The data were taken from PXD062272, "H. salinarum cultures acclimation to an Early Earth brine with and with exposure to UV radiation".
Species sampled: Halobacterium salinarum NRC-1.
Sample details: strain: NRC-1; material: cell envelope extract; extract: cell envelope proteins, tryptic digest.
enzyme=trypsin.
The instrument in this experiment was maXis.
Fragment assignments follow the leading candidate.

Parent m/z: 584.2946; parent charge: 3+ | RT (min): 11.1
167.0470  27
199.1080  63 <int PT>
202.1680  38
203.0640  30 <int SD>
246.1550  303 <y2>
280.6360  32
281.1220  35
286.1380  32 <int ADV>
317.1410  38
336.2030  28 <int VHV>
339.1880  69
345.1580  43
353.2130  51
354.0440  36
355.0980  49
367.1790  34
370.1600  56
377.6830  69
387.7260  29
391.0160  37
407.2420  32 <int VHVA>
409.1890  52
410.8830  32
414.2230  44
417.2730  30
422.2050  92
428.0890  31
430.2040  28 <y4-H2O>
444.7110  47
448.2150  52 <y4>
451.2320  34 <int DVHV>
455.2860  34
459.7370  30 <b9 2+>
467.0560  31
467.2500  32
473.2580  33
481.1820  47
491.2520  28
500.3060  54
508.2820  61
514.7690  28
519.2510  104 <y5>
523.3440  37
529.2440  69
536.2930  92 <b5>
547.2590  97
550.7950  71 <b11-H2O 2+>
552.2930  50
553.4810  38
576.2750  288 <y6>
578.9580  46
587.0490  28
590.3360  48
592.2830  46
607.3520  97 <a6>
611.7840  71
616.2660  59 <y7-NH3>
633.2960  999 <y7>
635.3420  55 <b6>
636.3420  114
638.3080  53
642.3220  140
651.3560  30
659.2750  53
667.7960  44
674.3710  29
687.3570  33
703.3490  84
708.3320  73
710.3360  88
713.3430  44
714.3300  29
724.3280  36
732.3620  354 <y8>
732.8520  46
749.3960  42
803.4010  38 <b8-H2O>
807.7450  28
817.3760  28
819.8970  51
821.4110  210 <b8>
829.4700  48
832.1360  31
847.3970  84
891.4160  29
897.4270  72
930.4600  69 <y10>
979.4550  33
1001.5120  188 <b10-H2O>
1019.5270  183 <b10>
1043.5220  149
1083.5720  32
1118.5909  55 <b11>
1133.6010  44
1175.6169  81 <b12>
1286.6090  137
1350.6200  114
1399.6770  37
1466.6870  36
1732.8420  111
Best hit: IADVHVADPTVGGASDAR - 0.99
PTMs: none
Monoisotopic mass: 1749.8646 Da
Error: -1.5 ppm
Explained intensity: 48%
Cleavages seen: 10 of 17
Measured neutral mass: 1749.862 Da
Residues whose order the peaks leave open: I1-H5, A7-D8, S15-D16, A17-R18